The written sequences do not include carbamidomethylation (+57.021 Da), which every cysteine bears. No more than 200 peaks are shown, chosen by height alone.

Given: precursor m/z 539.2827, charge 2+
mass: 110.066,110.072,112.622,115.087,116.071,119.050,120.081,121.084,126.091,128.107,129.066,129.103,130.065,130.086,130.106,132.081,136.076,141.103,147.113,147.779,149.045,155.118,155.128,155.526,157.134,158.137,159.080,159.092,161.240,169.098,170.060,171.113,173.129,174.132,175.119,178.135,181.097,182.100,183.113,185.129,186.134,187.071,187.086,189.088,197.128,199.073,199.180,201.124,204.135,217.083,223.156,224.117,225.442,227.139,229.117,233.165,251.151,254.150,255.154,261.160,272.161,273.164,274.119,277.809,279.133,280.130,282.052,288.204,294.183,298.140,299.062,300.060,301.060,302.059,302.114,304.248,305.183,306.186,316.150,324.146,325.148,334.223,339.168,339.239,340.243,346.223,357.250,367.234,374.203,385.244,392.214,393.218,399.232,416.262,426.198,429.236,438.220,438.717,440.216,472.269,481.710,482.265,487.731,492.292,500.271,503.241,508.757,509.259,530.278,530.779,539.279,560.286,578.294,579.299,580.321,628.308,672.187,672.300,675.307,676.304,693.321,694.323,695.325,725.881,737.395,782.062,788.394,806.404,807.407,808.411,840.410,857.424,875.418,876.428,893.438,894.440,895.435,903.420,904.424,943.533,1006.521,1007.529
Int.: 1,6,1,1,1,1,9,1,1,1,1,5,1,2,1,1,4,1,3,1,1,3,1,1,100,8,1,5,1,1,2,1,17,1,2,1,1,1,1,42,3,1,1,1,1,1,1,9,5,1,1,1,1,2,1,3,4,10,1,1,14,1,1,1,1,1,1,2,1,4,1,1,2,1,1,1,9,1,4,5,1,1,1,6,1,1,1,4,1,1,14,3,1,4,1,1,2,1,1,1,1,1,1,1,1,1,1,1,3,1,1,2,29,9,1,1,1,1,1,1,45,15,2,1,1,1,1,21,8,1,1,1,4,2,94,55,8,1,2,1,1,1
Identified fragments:
* 129.103 = y1-H2O
* 130.086 = y1-NH3
* 130.106 = y1-H2O iso1
* 147.113 = y1
* 157.134 = a2
* 158.137 = a2 iso1
* 159.092 = Imm-W
* 173.129 = int LS-CO
* 174.132 = int LS-CO iso1
* 183.113 = int LS-H2O
* 185.129 = b2
* 186.134 = b2 iso1
* 189.088 = int ST
* 201.124 = int LS
* 204.135 = y2
* 229.117 = int LD
* 254.150 = b3-H2O
* 255.154 = b3-H2O iso1
* 272.161 = b3
* 273.164 = b3 iso1
* 274.119 = int WS
* 298.140 = int SLD-H2O
* 302.114 = int DW
* 305.183 = y3
* 306.186 = y3 iso1
* 316.150 = int SLD
* 357.250 = a4
* 367.234 = b4-H2O
* 374.203 = y4-H2O
* 385.244 = b4
* 392.214 = y4
* 393.218 = y4 iso1
* 429.236 = int LSLD
* 438.220 = y8-H2O^2
* 482.265 = b5-H2O
* 500.271 = b5
* 530.278 = precursor-H2O^2
* 530.779 = precursor-H2O^2 iso1
* 539.279 = precursor^2
* 560.286 = y5-H2O
* 578.294 = y5
* 579.299 = y5 iso1
* 675.307 = y6-H2O
* 693.321 = y6
* 694.323 = y6 iso1
* 695.325 = y6 iso2
* 788.394 = y7-H2O
* 806.404 = y7
* 807.407 = y7 iso1
* 808.411 = y7 iso2
* 893.438 = y8
* 894.440 = y8 iso1
* 1006.521 = y9
* 1007.529 = y9 iso1
Top hit: ALSLDWSTGK
Confidence: high
Modifications: none
Formula: C48H76N12O16
Bonds covered: 9 of 9
Organism: Homo sapiens
Residues the ladder does not order: none

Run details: Organism of origin: Homo sapiens. The spectra were recorded with HCD fragmentation.